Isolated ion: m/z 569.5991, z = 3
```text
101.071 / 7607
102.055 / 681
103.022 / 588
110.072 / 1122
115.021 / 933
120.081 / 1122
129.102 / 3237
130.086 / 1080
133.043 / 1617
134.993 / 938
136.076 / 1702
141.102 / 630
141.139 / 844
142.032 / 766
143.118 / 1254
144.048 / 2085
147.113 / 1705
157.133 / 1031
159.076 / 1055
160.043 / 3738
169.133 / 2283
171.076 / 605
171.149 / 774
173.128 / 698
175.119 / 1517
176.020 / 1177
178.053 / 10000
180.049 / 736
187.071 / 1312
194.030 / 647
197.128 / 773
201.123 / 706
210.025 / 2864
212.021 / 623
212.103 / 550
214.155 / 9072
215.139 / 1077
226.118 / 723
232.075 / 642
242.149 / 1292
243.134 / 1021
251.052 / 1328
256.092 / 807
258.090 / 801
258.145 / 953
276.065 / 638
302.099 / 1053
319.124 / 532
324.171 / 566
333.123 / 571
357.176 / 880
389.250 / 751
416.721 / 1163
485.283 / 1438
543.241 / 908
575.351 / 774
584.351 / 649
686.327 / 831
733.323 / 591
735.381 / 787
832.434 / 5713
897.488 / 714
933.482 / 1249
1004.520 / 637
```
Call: [Carbamidomethyl]-ALDADC[Carbamidomethyl]ATPC[Carbamidomethyl]SVNKK
Match probability: 70%
Competing matches: another sequence or form (30%)
Measured neutral mass: 1705.775 Da
Ion assignments: 214.155 is a2 | 101.071 is a1 | 832.434 is y7 | 129.102 is y1-H2O | 147.113 is y1 | 133.043 is C(cam) immonium | 242.149 is b2 | 933.482 is y8 | 416.721 is y7^2+ | 130.086 is y1-NH3 | 302.099 is int. DAD | 543.241 is b5 | 357.176 is b3 | 686.327 is int. PC[Carbamidomethyl]SVNK | 735.381 is y6 | 575.351 is y5 | 389.250 is y3 | 1004.520 is y9 | 733.323 is y13^2+ | 333.123 is int. C[Carbamidomethyl]AT

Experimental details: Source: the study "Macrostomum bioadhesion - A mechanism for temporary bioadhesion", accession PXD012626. Sample organism: Macrostomum lignano. Enzymatic digestion was performed using trypsin. Precursors were fragmented using HCD; instrument: Q Exactive.